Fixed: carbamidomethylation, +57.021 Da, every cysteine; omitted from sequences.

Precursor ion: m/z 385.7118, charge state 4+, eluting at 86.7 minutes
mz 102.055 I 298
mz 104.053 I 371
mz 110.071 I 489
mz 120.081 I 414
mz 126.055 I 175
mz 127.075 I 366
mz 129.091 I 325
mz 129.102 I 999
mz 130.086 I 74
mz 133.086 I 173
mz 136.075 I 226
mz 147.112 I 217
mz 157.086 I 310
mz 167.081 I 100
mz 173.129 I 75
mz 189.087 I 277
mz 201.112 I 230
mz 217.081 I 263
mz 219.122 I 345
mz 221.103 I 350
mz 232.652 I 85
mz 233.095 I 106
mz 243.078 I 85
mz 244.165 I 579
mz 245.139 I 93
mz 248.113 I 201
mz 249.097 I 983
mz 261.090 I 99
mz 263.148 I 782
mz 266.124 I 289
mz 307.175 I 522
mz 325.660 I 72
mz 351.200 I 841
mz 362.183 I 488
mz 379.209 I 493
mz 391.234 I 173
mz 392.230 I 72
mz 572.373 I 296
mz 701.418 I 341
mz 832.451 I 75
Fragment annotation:
y1	147.112
y2	244.165
y5	572.373
y6	701.418
y7	832.451
b2	266.124
b3	379.209
y1-H2O	129.102
y1-NH3	130.086
b2-H2O	248.113
b2-NH3	249.097
b3-NH3	362.183
imm E	102.055
imm M	104.053
imm H	110.071
Call: QHLLSEMESLKPK, probability 99%
Precursor error: +3.5 ppm
Organism: Homo sapiens
Observed mass: 1538.818 Da
Order taken from the database: Q1-H2, L4-E6, S9-K11

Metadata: The material is from Homo sapiens. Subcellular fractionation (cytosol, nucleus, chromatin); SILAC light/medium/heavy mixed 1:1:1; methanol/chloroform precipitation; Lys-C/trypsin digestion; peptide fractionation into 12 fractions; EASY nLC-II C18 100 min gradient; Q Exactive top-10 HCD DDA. Sample conditions: material: cultured cells; method: SILAC triplex (light, medium, heavy), Q Exactive HCD DDA; mixed cell types: embryonic stem cells, embryonic stem cell-derived MSC, bone marrow-derived MSC; extract: nuclear protein fraction; fraction: 7. Digestion: trypsin. Fragmentation method: HCD.